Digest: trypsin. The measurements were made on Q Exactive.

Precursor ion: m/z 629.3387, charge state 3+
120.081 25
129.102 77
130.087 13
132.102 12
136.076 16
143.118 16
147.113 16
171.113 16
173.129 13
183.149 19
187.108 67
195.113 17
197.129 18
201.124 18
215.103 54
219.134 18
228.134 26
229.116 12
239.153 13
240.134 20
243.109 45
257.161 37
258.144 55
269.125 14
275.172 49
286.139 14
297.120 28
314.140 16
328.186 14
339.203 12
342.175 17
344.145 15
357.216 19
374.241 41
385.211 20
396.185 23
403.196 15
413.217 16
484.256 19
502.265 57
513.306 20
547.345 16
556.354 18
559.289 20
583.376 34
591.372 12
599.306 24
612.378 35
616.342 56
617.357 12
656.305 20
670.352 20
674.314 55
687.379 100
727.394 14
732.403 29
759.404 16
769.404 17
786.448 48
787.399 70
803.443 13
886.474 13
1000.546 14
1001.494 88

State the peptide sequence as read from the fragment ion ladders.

A precursor at m/z 629.3387 with charge 3+ means a neutral mass of 1884.994 Da.

With water plus a proton (19.018) as the starting point, the y ladder from the C-terminus reads:
y1 147.113: +128.095 = K
y2 275.172: +128.059 = Q
y3 374.241: +99.069 = V
y ion 616.342: +242.101 = possibly N + Q
y ion 687.379: +71.037 = A
y ion 786.448: +99.069 = V
y ion 1000.546: +214.098 = possibly D + V
Subtracting the last y ion from MH+: 885.46 = an unread stretch

b fragments, read from the N-terminus, starting with one proton (1.007):
b ion 403.196: +402.189 = an unread stretch
b ion 502.265: +99.069 = V
b ion 559.289: +57.024 = G
b ion 674.314: +115.025 = D
b ion 787.399: +113.085 = L/I
b ion 886.474: +99.075 = V
b ion 1001.494: +115.020 = D

Across the two ladders, b 1001.494 to the complement of y 786.448: 99.07 = V

Reading, N- to C-terminus: [402.189 Da]VGDLVDVVA[242.101 Da]VQK (unresolved stretches are given as masses). Leu and Ile weigh the same, so both are written L.

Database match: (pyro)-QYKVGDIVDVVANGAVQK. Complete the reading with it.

- (pyro)-QYK: calculated 402.190, observed 402.189
- NGA: calculated 242.102, observed 242.101
Peptide mass: 1884.995 Da (calculated).

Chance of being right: 0.99
Peak annotations: 129.10 = y1-H2O, 130.09 = y1-NH3, 136.08 = Y immonium, 143.12 = int VA-CO, 147.11 = y1, 171.11 = int VA, 187.11 = int VD-CO, 201.12 = int DI-CO, 215.10 = int VD, 228.13 = int VQ, 229.12 = int DI, 243.11 = int ANG, 257.16 = y2-H2O, 258.14 = y2-NH3, 275.17 = y2, 286.14 = int GDI, 328.19 = int DIV, 342.18 = int VANG, 357.22 = y3-NH3, 374.24 = y3, 385.21 = y8-NH3++, 403.20 = b3, 484.26 = b4-H2O, 502.27 = b4, 559.29 = b5, 616.34 = y6, 656.31 = b6-H2O, 670.35 = y7-NH3, 674.31 = b6, 687.38 = y7, 759.40 = a7, 786.45 = y8, 787.40 = b7, 886.47 = b8, 1000.55 = y10, 1001.49 = b9